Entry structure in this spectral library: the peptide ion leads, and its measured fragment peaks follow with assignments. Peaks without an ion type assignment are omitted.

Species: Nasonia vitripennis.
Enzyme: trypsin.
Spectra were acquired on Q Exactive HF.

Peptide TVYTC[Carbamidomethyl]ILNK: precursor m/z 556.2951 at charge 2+
84.08 7 (K-NH3 immonium)
86.10 36 (L/I immonium)
129.10 20 (y1-H2O)
130.09 6 (y1-NH3)
133.04 3 (C(cam) immonium)
136.08 25 (Y immonium)
147.11 8 (y1)
173.13 100 (a2)
183.11 3 (b2-H2O)
201.12 31 (b2)
237.12 4 (YT-CO internal)
244.13 2 (y2-NH3)
246.13 2 (C[Carbamidomethyl]I-CO internal)
261.16 9 (y2)
262.09 2 (TC[Carbamidomethyl] internal)
265.12 3 (YT internal)
274.12 3 (C[Carbamidomethyl]I internal)
374.24 7 (y3)
375.17 3 (TC[Carbamidomethyl]I internal)
407.14 3 (YTC[Carbamidomethyl]-H2O internal)
425.15 5 (YTC[Carbamidomethyl] internal)
447.23 5 (b4-H2O)
456.24 1 (y7²⁺)
487.32 3 (y4)
538.23 4 (YTC[Carbamidomethyl]I internal)
647.35 9 (y5)
748.41 12 (y6)
893.45 2 (y7-H2O)
894.43 3 (y7-NH3)
911.46 30 (y7)
Match confidence: 99%

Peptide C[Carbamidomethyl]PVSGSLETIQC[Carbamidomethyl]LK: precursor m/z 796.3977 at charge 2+
129.10 100 (y1-H2O)
130.09 17 (y1-NH3)
147.11 68 (y1)
258.09 16 (b2)
357.16 91 (b3)
420.22 17 (y3)
548.29 12 (y4)
787.39 19 (p-H2O²⁺)
891.47 11 (y7)
1148.58 40 (y10)
1235.62 49 (y11)
Match confidence: 99%

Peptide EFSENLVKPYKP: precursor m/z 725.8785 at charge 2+
102.06 20 (a1)
116.07 100 (y1)
120.08 49 (F immonium)
136.08 46 (Y immonium)
244.16 41 (y2)
249.12 91 (a2)
277.12 29 (b2)
331.12 24 (SEN internal)
346.14 22 (b3-H2O)
389.22 99 (y3-H2O)
504.28 48 (y4)
517.31 64 (KPYK internal)
632.38 32 (y5)
661.36 20 (y11²⁺)
702.31 58 (b6-H2O)
703.30 30 (b6-NH3)
716.87 32 (p-H2O²⁺)
731.45 20 (y6)
1174.64 27 (y10)
Match confidence: 90%

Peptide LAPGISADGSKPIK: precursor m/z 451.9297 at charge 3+
129.10 100 (y1-H2O)
130.09 38 (y1-NH3)
147.11 66 (y1)
157.13 72 (a2)
185.13 47 (b2)
240.13 17 (GIS-H2O internal)
258.14 17 (GIS internal)
268.17 24 (PGI internal)
315.20 35 (y6²⁺)
355.20 10 (PGIS internal)
357.25 27 (y3)
390.55 48 (y12³⁺)
442.75 12 (y9-H2O²⁺)
508.29 6 (y10²⁺)
536.80 33 (y11²⁺)
541.26 16 (PGISAD internal)
585.33 42 (y12²⁺)
629.40 25 (y6)
744.42 20 (y7)
815.47 18 (y8)
902.49 49 (y9)
1072.61 10 (y11)
Match confidence: 99%